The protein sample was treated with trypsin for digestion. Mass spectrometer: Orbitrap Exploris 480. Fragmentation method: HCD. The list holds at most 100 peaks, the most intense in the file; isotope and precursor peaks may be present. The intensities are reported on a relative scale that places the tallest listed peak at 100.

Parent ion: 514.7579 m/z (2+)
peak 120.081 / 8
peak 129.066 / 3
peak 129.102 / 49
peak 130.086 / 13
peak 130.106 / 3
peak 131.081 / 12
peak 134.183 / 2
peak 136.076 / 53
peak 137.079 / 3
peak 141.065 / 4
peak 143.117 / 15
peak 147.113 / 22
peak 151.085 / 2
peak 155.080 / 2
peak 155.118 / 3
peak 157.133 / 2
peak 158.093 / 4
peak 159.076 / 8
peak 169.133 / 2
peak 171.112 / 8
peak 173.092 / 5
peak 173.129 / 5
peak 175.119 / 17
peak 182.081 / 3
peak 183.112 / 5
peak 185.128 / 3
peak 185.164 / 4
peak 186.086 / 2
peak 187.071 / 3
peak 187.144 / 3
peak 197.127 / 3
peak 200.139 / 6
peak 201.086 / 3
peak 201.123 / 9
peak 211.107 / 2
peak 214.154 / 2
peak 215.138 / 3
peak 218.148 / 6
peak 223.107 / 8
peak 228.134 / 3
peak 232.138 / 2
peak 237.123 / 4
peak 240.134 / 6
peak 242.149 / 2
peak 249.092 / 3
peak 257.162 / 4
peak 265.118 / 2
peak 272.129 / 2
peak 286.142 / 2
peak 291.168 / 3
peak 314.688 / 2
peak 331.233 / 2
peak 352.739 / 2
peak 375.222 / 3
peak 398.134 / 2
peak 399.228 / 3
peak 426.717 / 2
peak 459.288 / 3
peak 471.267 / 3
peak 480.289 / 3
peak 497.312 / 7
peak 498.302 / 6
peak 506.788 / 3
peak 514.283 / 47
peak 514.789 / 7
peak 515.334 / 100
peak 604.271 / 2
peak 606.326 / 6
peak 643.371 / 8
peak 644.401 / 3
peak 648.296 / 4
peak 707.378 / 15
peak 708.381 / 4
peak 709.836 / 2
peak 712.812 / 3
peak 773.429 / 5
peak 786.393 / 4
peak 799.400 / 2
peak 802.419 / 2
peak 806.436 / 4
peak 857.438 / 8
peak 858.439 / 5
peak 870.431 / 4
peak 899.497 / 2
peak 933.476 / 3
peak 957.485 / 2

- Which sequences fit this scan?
  ASYTM(ox)QLAK, near certain

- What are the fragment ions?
  129.102 -> y(1)-H2O | 130.086 -> y(1)-NH3 | 130.106 -> y(1)-H2O M+1 | 131.081 -> a(2) | 136.076 -> Imm-Y | 137.079 -> Imm-Y M+1 | 141.065 -> b(2)-H2O | 147.113 -> y(1) | 159.076 -> b(2) | 200.139 -> y(2)-H2O | 201.123 -> y(2)-NH3 | 218.148 -> y(2) | 331.233 -> y(3) | 426.717 -> y(7)-H2O(2+) | 459.288 -> y(4) | 606.326 -> y(5) | 643.371 -> y(6)-CH4SO | 707.378 -> y(6) | 708.381 -> y(6) M+1 | 806.436 -> y(7)-CH4SO | 870.431 -> y(7) | 957.485 -> y(8)

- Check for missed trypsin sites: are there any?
  Missed sites: 0.